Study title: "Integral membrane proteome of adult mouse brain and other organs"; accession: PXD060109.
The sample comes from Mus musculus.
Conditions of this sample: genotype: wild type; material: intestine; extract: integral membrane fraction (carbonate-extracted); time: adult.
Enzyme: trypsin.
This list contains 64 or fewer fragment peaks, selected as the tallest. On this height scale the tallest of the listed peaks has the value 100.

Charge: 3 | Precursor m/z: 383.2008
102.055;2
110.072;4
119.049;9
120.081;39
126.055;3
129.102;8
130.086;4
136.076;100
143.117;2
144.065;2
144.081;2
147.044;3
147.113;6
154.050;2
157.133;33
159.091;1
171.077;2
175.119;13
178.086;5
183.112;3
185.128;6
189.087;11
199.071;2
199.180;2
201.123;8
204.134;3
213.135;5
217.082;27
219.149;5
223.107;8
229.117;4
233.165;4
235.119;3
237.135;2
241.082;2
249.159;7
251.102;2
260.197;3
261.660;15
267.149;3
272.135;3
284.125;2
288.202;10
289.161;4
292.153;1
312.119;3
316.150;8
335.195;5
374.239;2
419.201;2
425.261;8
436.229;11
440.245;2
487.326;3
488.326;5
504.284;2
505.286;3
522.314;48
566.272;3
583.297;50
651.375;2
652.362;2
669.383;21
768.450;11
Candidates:
1) YSEVFPHIR [confident]
Modifications: none
Chemical formula: C54H78N14O14
Cleavages seen: 7 of 8
Order taken from the database: Y1-S2
Fragment matches: [(102.06, "imm E"), (110.07, "imm H"), (120.08, "imm F"), (136.08, "imm Y"), (175.12, "y1"), (189.09, "internal-SE-CO"), (199.07, "internal-SE-H2O"), (201.12, "internal-EV-CO"), (213.14, "y3++"), (217.08, "internal-SE"), (223.11, "a2"), (229.12, "internal-EV"), (235.12, "internal-PH"), (251.10, "b2"), (261.66, "y4++"), (288.20, "y2"), (316.15, "internal-SEV"), (335.20, "y5++"), (425.26, "y3"), (440.25, "y7-H2O++"), (505.29, "y4-NH3"), (522.31, "y4"), (652.36, "y5-NH3"), (669.38, "y5"), (768.45, "y6")]